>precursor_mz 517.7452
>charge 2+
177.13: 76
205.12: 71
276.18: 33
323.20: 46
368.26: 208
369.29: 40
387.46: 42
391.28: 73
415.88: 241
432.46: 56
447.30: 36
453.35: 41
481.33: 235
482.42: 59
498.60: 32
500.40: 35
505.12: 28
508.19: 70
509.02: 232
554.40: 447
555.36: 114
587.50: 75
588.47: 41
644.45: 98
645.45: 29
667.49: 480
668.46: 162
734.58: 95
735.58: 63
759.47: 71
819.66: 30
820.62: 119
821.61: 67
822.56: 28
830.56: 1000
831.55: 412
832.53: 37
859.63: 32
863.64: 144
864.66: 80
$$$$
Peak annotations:
y6 830.56
y5 667.49
y4 554.40
y6 isotope 831.55
y6 2+ 415.88
b4 481.33
precursor-H2O 2+ 509.02
b3 368.26
y5 isotope 668.46
y4 isotope 555.36
b5 644.45
a2 177.13
y3 391.28
b6 759.47
b2 205.12
b4 isotope 482.42
a4 453.35
b3 isotope 369.29
y2 276.18
b5 isotope 645.45
Putative peptide: GFYLYDEK
Assignment confidence: 0.99
Competing matches: none
Formula: C50H67N9O15
Explained intensity: 78%
Bond coverage: 5 of 7
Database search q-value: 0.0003
Neutral mass: 1033.476 Da
Residues whose order the peaks leave open: G1-F2, E7-K8

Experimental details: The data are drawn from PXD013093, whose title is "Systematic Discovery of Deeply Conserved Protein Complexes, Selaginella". Material from Selaginella moellendorffii was analysed. Sample conditions: run type: fraction series; material: green tissue; extract: native protein extract, size exclusion chromatography; fraction: SEC fraction 30. The enzyme used for digestion was trypsin. The mass spectrometer used for acquisition was Orbitrap Fusion Lumos. Expect fragment mass errors of up to 0.5 m/z.